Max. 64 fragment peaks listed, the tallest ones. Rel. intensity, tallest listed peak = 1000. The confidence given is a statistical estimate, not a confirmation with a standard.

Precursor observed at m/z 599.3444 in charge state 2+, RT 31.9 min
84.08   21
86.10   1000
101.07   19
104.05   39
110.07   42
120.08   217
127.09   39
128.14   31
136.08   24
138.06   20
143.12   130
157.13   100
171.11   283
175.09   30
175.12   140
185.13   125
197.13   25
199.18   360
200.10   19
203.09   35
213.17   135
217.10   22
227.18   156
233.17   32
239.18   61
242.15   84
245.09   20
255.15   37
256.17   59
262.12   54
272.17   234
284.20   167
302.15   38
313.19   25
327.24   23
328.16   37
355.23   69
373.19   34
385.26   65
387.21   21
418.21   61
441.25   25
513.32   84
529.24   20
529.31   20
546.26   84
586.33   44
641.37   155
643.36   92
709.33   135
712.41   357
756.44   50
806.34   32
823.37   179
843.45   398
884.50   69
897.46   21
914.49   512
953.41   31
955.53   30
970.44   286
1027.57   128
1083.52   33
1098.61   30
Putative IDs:
1) VAIAMAQQLPR, firm
PTMs: none
Monoisotopic mass: 1196.6700 Da
Mass error: +3.6 ppm
Cleavages seen: 10 of 10
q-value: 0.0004
Organism: Candidatus Nitrospira
Residues whose order the peaks leave open: none
Identified fragments: 86.10 [Imm-L/I]; 101.07 [Imm-Q]; 104.05 [Imm-M]; 143.12 [a2]; 157.13 [AI-CO internal]; 171.11 [b2]; 175.09 [AM-CO internal]; 175.12 [y1]; 185.13 [AI internal]; 200.10 [AQ internal]; 203.09 [AM internal]; 242.15 [QL internal]; 255.15 [y2-NH3]; 256.17 [AIA internal]; 272.17 [y2]; 284.20 [b3]; 327.24 [a4]; 328.16 [AQQ internal]; 355.23 [b4]; 385.26 [y3]; 387.21 [AIAM internal]; 441.25 [AQQL internal]; 513.32 [y4]; 641.37 [y5]; 712.41 [y6]; 843.45 [y7]; 897.46 [y8-NH3]; 914.49 [y8]; 1027.57 [y9]; 1098.61 [y10]

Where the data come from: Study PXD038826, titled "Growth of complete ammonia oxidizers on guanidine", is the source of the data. Sample from Candidatus Nitrospira inopinata. Protease: trypsin. Spectra were recorded on Q Exactive HF using HCD fragmentation.